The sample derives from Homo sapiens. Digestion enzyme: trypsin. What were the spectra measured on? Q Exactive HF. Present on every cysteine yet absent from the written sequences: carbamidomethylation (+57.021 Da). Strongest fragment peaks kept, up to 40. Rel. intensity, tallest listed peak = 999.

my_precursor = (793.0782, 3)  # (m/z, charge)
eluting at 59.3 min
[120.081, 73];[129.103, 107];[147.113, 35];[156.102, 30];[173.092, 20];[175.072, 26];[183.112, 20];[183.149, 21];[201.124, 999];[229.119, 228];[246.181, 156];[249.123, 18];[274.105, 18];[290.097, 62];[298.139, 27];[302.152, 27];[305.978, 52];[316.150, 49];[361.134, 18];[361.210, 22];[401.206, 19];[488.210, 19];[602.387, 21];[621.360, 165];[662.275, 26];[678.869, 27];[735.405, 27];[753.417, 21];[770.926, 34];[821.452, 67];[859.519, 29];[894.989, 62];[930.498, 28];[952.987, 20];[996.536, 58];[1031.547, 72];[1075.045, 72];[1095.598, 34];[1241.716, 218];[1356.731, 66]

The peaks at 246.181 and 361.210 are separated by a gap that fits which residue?
The difference is 115.029, which corresponds to aspartate (D), residue mass 115.027.

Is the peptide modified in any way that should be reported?
No, none to report.

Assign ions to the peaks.
201.124: a2, 229.119: b2, 1241.716: y11, 621.360: y11^2, 246.181: y2, 129.103: y1-18, 120.081: Imm-F, 1075.045: y20^2, 1031.547: y19^2, 821.452: y15^2, 1356.731: y12, 290.097: internal SSD, 894.989: y16^2, 316.150: b3, 147.113: y1, 770.926: y14^2, 859.519: y7, 930.498: y17^2, 735.405: y13^2, 298.139: b3-18, 678.869: y12^2, 175.072: internal SS, 361.210: y3, 602.387: y5, 173.092: internal TA, 274.105: internal SDA, 361.134: internal SSDA, 249.123: internal FT

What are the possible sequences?
DISSDAFTALDPLGDKEIKDVK
Assignment confidence: almost certain

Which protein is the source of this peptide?
Disabled homolog 2 (DAB2, P98082), residues 631 to 652.

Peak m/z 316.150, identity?
You are looking at b3 at m/z 316.150, which corresponds to the first 3 residues (DIS), charge 1+.